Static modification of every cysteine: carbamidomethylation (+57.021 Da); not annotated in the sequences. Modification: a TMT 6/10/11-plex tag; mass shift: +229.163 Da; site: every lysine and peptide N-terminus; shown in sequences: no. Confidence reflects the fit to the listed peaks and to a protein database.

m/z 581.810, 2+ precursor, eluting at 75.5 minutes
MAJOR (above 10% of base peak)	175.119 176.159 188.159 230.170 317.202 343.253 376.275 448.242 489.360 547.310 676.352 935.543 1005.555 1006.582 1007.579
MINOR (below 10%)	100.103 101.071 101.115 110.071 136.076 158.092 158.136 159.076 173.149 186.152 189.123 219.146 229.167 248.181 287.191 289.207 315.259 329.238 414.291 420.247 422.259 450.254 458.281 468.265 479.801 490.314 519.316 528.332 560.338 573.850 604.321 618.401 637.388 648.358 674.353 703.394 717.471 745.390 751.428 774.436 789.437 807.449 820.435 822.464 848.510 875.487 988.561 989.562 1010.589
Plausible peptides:
1. VETDAQTGL, low, 50%
Precursor neutral mass: 1161.605 Da
Labelled peaks:
230.170 cleaved tag
674.353 b4
745.390 b5
189.123 y2
458.281 b2
329.238 b1
101.071 imm. Q

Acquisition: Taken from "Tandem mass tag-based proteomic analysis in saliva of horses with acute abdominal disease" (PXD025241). The specimen is from Equus caballus. The study asks how the salivary proteome of horses changes with acute abdominal disease, to find possible biomarkers. Saliva from diseased horses and healthy horses was labelled with TMT 6-plex and run in multiplexed sets, each containing a pooled internal standard. Sample details: material: saliva; mixed conditions: acute abdominal disease and healthy horses with pooled internal standard. Enzymatic digestion was performed using trypsin. The peptides were measured on Q Exactive Plus.